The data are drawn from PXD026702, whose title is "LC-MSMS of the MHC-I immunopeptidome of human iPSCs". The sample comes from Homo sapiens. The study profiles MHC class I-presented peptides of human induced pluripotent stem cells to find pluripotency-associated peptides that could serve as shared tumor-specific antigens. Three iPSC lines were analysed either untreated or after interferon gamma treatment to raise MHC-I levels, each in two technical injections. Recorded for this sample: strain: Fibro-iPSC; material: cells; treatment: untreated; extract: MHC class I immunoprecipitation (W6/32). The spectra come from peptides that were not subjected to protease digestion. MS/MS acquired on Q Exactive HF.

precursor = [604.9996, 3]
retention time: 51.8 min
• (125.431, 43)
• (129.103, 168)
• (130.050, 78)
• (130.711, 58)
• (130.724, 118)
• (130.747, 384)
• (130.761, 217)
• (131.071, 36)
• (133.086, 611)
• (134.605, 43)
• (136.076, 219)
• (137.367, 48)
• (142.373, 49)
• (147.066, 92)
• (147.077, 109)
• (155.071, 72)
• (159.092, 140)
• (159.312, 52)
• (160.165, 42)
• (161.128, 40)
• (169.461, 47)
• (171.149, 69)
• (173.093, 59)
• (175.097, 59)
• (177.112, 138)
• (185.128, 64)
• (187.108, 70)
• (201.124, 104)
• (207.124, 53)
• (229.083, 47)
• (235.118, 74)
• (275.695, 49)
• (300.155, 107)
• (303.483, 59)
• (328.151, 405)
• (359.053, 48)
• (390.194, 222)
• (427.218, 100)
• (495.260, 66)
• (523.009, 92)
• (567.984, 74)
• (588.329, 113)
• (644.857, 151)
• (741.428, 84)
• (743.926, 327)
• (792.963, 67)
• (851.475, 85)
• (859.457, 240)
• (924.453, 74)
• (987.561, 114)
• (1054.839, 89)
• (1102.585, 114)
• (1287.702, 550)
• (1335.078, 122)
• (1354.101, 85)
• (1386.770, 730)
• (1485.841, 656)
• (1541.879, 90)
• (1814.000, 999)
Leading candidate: (+42.01)-ADVVVGKDKGGEQRLIS, probability 90%
Modifications: acetylation on the N-terminus
Formula: C77H133N23O27
Error: +1.6 ppm
Share of listed intensity explained: 35%
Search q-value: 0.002
Protein's organism: Homo sapiens
Precursor neutral mass: 1811.977 Da
Explained peaks:
ion	m/z
y8	859.457
y9	987.561
y10	1102.585
y12	1287.702
y13	1386.770
y14	1485.841
y15++	792.963
b2	229.083
b3	328.151
b4	427.218
y2-H2O	201.124
a3	300.155